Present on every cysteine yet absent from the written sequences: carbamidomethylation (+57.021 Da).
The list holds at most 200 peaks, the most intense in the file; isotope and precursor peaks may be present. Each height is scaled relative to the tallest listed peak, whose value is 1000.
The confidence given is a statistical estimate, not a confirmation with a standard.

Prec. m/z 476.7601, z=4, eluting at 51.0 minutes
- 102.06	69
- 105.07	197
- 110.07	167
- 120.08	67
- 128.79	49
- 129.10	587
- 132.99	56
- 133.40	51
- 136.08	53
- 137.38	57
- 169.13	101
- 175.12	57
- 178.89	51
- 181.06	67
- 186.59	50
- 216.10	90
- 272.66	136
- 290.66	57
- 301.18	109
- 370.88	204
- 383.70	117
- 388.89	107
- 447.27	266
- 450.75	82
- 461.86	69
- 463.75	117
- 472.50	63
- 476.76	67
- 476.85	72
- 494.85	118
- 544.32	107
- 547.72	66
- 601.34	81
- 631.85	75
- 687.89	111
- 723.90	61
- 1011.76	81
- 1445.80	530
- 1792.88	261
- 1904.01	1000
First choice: SQDKALMRLPYGPGKSR
ID confidence: 0.90
Mods: none
Molecular formula: C82H138N26O24S
Error: +0.8 ppm
From protein: Secretogranin-2 (Scg2, Q03517)
Position in protein: 460-476
Protein's organism: Mus musculus
Observed mass: 1903.011 Da
Labelled peaks: 136.08: imm. Y, 175.12: y(1), 216.10: b(2), 272.66: y(5)++, 301.18: y(6)++, 447.27: y(4), 472.50: prec-NH3++++, 476.76: prec++++, 544.32: y(5), 601.34: y(6), 687.89: y(12)++, 1445.80: y(13), 1904.01: prec

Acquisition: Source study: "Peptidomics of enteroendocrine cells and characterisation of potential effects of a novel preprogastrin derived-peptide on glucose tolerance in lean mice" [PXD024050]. organism=Mus musculus. Peptides analyzed as is, no protease digest. Instrument for these spectra: Q Exactive.